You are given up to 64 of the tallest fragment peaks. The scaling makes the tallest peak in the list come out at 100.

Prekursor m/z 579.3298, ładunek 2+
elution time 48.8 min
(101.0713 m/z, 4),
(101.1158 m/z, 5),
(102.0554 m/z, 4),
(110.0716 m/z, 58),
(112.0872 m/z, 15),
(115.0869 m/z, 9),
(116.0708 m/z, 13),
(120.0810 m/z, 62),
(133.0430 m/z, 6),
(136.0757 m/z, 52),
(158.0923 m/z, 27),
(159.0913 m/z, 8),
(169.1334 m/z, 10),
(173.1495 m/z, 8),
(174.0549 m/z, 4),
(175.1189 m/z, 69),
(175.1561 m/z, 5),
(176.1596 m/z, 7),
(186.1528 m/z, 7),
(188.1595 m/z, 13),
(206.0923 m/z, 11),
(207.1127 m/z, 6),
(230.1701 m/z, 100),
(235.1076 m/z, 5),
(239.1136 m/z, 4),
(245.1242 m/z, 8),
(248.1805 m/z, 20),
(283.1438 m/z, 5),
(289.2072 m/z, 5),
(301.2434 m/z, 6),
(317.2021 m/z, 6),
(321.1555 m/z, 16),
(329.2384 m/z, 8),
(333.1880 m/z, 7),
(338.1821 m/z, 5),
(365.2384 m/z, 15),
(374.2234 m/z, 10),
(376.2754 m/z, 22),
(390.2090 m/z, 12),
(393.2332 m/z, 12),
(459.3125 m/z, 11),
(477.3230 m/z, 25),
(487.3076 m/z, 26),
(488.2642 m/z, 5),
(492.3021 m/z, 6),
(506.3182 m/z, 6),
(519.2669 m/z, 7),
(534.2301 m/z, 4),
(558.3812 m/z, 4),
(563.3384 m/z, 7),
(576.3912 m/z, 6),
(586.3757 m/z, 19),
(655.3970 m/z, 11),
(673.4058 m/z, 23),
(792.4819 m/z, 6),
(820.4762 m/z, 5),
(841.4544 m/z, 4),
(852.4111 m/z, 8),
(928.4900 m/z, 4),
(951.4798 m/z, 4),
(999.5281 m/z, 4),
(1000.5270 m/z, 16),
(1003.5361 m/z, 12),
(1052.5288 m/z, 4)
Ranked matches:
1. [+229.1629]-SGLVSFYR [0.99]
Molecular formula: C51[13C]4H85N12[15N]O14 | Precursor mass error: +0.6 ppm | Protein match: Angiopoietin-related protein 7 (ANGPTL7, O43827) | Location: 179-186 | Taxon: Homo sapiens | Order not fixed by the main ion series: none
Marked peaks: {"112.0872": "immonium R-NH3", "120.0810": "immonium F", "136.0757": "immonium Y", "158.0923": "y1-NH3", "175.1189": "y1", "230.1701": "intact tag", "289.2072": "a1", "317.2021": "b1", "321.1555": "y2-NH3", "338.1821": "y2", "374.2234": "b2", "459.3125": "a3", "487.3076": "b3", "558.3812": "a4", "586.3757": "b4", "655.3970": "b5-H2O", "673.4058": "b5", "792.4819": "a6", "820.4762": "b6", "841.4544": "y7"}

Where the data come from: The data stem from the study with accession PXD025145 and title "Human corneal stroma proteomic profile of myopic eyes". The sample originates from Homo sapiens. Recorded for this sample: run type: fraction series; material: corneal stroma tissue (surgical lenticule); clinical group: myopia; tmt channels: low myopia (3 pools) and high myopia (3 pools); fraction: fraction 14. Proteins were proteolysed with trypsin. The instrument in this experiment was Q Exactive; ions were fragmented by HCD.